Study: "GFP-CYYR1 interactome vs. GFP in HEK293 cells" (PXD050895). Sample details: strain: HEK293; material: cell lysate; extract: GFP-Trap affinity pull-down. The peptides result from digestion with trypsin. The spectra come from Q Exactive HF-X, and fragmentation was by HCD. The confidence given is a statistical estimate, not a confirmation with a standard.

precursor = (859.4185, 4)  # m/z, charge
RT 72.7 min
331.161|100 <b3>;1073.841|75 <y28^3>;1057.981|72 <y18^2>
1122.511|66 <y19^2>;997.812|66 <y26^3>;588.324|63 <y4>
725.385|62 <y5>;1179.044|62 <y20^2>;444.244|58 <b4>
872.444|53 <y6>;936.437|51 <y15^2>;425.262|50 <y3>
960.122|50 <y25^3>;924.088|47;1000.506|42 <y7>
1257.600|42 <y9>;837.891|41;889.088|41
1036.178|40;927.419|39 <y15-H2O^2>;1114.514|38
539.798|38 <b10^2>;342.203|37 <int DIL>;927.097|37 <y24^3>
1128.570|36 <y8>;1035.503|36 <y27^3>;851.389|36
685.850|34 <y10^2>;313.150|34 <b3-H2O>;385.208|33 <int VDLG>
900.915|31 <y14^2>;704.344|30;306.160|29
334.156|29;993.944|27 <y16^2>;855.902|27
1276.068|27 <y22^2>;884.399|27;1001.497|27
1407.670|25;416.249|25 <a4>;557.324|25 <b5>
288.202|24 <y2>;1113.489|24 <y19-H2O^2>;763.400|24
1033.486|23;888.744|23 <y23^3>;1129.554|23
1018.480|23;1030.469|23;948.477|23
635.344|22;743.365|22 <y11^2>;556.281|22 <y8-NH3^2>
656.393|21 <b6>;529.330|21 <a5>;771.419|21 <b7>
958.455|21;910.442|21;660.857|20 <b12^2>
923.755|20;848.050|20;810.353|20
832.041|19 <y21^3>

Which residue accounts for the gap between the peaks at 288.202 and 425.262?
A residue mass of 137.059, that of histidine (H), matches the observed gap of 137.060.

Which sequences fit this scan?
SKDILVDLGHLEGADAGEEDLEQQFHYHLR
Match confidence: 99%

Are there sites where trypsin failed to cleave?
1, namely after K2.

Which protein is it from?
Mid1-interacting protein 1 (MID1IP1, Q9NPA3), residues 123 to 152.